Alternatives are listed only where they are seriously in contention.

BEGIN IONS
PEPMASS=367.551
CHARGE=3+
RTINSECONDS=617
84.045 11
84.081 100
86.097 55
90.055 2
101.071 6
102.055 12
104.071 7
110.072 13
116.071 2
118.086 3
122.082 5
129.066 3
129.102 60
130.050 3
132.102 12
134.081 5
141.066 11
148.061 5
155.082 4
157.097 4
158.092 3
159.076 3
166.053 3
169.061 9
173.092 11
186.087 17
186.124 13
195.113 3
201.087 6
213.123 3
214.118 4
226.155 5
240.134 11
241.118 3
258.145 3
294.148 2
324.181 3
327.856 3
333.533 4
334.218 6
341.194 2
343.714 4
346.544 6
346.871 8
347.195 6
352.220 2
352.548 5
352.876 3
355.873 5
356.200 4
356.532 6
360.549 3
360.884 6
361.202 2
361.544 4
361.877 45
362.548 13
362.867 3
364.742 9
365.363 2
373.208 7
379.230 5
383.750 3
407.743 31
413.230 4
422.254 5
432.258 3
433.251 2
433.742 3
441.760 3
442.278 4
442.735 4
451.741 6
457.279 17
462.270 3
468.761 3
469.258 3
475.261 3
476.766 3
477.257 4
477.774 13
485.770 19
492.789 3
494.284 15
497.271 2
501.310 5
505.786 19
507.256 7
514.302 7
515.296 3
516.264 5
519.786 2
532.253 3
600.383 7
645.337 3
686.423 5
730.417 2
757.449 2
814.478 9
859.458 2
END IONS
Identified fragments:
132.102: y1 +L
600.383: y5
364.742: y6(2+) +K
422.254: y7(2+) +D
258.145: b2 +KE
441.760: b7(2+)
477.774: y8-H2O(2+)
240.134: b2-H2O
241.118: b2-NH3
433.251: b7-NH3(2+)
476.766: b8-NH3(2+)
361.877: parent-NH3(3+)
84.045: E-H2O immonium
84.081: K-NH3 immonium
86.097: L/I immonium
102.055: E immonium
What it could be: {"KEDKPRKSL": "secure"}
Modified residues: none
Formula: C47H85N15O15
Monoisotopic mass: 1099.6350 Da
Bonds covered: 5 of 8
From protein: BRCA1-associated RING domain protein 1 (BARD1, Q99728)
Organism: Homo sapiens

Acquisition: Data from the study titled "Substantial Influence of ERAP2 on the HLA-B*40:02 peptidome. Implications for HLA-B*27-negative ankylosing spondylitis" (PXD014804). Organism of origin: Homo sapiens. Experimental condition: strain: HMy2.C1R transfected with HLA-B*40:02; material: B lymphoblastoid cells; extract: HLA class I-bound peptides (W6/32 immunoaffinity, acid elution). Proteolytic digestion was not part of the sample preparation. Mass spectrometer: Q Exactive. Fragmentation method: HCD.